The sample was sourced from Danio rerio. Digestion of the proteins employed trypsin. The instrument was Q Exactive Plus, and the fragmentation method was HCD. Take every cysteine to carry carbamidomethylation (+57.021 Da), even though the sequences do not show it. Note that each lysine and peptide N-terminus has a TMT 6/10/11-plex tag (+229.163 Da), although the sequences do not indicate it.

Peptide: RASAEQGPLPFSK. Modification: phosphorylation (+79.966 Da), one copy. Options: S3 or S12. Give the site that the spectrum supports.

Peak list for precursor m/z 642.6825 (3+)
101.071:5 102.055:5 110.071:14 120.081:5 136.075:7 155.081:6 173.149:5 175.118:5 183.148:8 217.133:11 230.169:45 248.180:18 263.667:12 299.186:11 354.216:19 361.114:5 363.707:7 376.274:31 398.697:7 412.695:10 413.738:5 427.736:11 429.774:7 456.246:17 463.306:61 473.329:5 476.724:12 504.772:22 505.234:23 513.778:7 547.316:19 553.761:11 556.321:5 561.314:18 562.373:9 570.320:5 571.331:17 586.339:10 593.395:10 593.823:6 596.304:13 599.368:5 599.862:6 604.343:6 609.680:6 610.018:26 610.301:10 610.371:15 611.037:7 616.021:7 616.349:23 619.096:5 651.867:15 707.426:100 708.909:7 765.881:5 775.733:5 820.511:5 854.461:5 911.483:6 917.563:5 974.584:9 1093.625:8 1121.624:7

So it is S3: RAS[Phospho]AEQGPLPFSK. The assignment to S3 agrees with y2 at 463.306, b7^2 at 505.234 and y4 at 707.426, while the assignment to S12 does not.

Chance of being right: 99%
Annotation: 376.274 (y1 +K), 463.306 (y2 +S), 610.371 (y3 +F), 707.426 (y4 +P), 354.216 (y4^2), 820.511 (y5 +L), 917.563 (y6 +P), 974.584 (y7 +G), 616.349 (y9^2 +EQ), 651.867 (y10^2 +A), 412.695 (b5^2), 476.724 (b6^2 +Q), 505.234 (b7^2 +G), 553.761 (b8^2 +P), 610.301 (b9^2 +L), 263.667 (b3-H3PO4^2), 299.186 (b4-H3PO4^2), 363.707 (b5-H3PO4^2), 854.461 (b6-H3PO4), 427.736 (b6-H3PO4^2), 911.483 (b7-H3PO4), 456.246 (b7-H3PO4^2), 504.772 (b8-H3PO4^2), 1121.624 (b9-H3PO4), 561.314 (b9-H3PO4^2), 596.304 (a3), 610.018 (prec-H3PO4^3), 155.081 (internal-GP), 101.071 (imm Q), 102.055 (imm E), 120.081 (imm F), 230.169 (whole tag)